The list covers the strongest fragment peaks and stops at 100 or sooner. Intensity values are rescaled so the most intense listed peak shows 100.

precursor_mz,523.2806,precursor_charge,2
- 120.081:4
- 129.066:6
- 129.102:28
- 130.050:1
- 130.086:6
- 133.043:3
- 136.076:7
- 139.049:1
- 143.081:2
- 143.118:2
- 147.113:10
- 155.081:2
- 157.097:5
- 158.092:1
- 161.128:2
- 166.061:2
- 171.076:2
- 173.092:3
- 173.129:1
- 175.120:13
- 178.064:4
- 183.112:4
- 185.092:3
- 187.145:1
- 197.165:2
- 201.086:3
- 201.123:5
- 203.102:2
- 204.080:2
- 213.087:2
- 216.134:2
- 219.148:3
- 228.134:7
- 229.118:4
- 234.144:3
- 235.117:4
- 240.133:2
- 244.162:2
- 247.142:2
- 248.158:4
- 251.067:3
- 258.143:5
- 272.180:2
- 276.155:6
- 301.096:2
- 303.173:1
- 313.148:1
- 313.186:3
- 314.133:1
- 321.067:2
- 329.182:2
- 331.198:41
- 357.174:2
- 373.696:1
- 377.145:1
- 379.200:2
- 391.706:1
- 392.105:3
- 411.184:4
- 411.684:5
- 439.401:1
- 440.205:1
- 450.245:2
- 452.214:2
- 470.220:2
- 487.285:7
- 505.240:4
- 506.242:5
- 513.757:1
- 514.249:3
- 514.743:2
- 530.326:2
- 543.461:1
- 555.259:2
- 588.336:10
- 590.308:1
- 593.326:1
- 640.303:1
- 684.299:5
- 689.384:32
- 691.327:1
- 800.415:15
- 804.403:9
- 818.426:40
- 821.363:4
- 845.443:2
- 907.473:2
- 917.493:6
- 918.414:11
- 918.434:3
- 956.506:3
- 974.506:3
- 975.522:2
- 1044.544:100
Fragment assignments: 129.10 y1-H2O, 130.09 y1-NH3, 147.11 y1, 228.13 b2, 229.12 y4-NH3²⁺, 244.16 y2, 329.18 a3, 357.17 b3, 450.25 y8-H2O²⁺, 689.38 y6, 800.42 y7-H2O, 818.43 y7, 917.49 y8
Ranked matches:
- QVEKSTEPK: 0.95
Mods: none
Precursor error: +1.4 ppm
Order not fixed by the main ion series: K4-E7

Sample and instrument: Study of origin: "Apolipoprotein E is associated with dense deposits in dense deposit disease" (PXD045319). Sample origin: Homo sapiens. The sample: material: laser-microdissected glomeruli (FFPE kidney biopsy). The proteins had been digested by trypsin.